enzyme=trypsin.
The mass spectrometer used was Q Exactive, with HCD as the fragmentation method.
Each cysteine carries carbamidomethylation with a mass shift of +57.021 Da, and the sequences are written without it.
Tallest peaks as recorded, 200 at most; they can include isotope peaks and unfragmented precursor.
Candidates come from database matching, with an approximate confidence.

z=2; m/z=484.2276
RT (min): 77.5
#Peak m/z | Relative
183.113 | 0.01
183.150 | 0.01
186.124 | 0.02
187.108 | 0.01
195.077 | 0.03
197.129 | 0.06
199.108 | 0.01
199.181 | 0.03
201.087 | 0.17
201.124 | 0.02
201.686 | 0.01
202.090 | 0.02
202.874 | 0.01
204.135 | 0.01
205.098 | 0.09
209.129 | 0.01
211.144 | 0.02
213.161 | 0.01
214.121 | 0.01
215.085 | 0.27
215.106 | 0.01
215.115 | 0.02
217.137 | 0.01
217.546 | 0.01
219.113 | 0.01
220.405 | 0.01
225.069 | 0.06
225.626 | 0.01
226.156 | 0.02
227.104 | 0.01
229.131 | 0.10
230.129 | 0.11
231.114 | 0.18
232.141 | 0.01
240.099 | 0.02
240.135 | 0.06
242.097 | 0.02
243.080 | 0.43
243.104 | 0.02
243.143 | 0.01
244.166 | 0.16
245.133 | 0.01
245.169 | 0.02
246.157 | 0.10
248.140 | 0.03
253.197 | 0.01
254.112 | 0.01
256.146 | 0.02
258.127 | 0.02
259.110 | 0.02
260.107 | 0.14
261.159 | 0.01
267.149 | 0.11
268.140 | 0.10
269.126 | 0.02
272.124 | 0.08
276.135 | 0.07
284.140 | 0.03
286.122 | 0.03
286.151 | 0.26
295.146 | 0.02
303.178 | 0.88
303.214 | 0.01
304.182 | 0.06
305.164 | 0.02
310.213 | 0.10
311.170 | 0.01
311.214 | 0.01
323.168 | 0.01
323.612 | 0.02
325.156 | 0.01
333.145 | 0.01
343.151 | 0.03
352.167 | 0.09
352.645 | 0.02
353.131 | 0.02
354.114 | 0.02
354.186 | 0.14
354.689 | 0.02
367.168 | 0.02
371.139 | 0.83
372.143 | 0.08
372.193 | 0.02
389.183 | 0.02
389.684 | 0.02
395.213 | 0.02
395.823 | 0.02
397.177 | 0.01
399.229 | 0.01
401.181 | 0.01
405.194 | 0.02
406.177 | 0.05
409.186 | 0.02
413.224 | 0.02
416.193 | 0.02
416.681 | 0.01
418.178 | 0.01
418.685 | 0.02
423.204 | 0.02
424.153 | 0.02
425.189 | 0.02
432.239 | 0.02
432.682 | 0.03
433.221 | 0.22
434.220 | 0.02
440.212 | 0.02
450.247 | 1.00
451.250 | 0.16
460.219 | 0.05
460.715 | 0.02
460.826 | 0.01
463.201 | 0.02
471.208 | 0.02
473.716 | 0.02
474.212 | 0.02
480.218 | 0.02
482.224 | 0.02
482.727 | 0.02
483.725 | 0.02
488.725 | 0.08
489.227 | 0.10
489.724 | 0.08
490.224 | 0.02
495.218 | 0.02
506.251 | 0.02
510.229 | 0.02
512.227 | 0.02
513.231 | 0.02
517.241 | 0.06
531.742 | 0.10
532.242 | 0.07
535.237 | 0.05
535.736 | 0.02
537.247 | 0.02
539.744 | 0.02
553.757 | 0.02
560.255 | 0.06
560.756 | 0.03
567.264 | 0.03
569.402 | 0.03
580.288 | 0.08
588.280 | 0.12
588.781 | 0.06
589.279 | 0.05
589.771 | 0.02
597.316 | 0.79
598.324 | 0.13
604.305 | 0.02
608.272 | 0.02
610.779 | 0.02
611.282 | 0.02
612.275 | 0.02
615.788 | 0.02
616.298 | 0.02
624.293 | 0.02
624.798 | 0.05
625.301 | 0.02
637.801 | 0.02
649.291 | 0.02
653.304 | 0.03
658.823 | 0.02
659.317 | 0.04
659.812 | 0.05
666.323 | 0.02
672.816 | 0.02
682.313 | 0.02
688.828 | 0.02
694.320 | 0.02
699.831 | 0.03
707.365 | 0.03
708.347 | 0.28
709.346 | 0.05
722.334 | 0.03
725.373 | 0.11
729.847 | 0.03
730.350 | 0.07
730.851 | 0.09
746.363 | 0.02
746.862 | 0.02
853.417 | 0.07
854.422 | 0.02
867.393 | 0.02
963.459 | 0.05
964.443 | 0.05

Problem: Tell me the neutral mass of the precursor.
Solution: 966.441 Da [(m/z − 1.00728) × 2].

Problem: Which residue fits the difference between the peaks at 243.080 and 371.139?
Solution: It works out to 128.059, which fits glutamine (Q) (residue mass 128.059).

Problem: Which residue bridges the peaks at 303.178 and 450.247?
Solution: A difference of 147.069 is observed; it matches phenylalanine (F), residue mass 147.068.

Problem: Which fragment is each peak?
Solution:
  246.157 y2 +AR
  303.178 y3 +G
  450.247 y4 +F
  225.626 y4^2
  597.316 y5 +F
  725.373 y6 +Q
  243.080 b2 +[-17.0265]-QM
  371.139 b3 +Q
  229.131 y2-17
  286.151 y3-17
  432.239 y4-18
  433.221 y4-17
  580.288 y5-17
  708.347 y6-17
  225.069 b2-18
  353.131 b3-18
  354.114 b3-17
  215.085 a2
  205.098 int(FG)
  248.140 int(QF-28)
  260.107 int(MQ)
  267.149 int(FF-28)
  276.135 int(QF)
  295.146 int(FF)
  352.167 int(FFG)
  423.204 int(QFF)
  304.182 y3+i
  372.143 b3+i
  434.220 y4-17+i
  451.250 y4+i
  598.324 y5+i
  709.346 y6-17+i

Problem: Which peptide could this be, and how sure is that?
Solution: [-17.0265]-QMQFFGAR
Estimated confidence: firm, 99%

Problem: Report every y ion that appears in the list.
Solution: y2, y3, y4, y5 and y6.

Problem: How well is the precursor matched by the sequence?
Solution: Calculation gives m/z 484.2264, hence an error of +2.6 ppm.

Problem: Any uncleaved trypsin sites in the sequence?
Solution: Zero.